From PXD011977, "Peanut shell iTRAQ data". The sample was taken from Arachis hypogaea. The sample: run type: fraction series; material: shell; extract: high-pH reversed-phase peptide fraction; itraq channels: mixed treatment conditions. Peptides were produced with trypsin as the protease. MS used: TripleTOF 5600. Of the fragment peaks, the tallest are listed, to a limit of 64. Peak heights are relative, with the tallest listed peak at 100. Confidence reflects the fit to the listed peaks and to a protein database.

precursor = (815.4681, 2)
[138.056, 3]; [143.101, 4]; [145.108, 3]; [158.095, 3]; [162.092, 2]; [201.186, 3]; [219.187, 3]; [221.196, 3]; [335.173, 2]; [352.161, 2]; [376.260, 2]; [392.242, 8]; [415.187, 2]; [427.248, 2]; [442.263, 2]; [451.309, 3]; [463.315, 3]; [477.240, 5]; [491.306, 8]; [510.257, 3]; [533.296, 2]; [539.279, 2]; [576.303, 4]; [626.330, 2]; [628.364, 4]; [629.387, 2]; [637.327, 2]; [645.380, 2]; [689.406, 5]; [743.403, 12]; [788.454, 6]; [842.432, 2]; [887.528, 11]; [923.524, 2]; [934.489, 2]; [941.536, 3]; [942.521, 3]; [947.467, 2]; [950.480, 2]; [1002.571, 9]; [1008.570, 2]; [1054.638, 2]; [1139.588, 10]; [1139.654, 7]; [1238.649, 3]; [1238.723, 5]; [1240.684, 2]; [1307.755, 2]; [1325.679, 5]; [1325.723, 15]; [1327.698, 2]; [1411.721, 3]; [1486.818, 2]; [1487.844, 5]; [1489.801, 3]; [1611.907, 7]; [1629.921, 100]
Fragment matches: 477.240 y5 | 576.303 y6 | 689.406 y7 | 788.454 y8 | 887.528 y9 | 1002.571 y10 | 392.242 b1 | 491.306 b2 | 628.364 b3 | 743.403 b4 | 941.536 b6 | 1054.638 b7 | 158.095 y1-NH3 | 923.524 b6-H2O | 463.315 a2 | 1629.921 precursor | 352.161 internal-VHD
Proposed sequence: [+304.2054]-SVHDVVLVGGSTR, probability 0.99
Modifications: an iTRAQ 8-plex tag on the N-terminus; Monoisotopic mass: 1628.9153 Da; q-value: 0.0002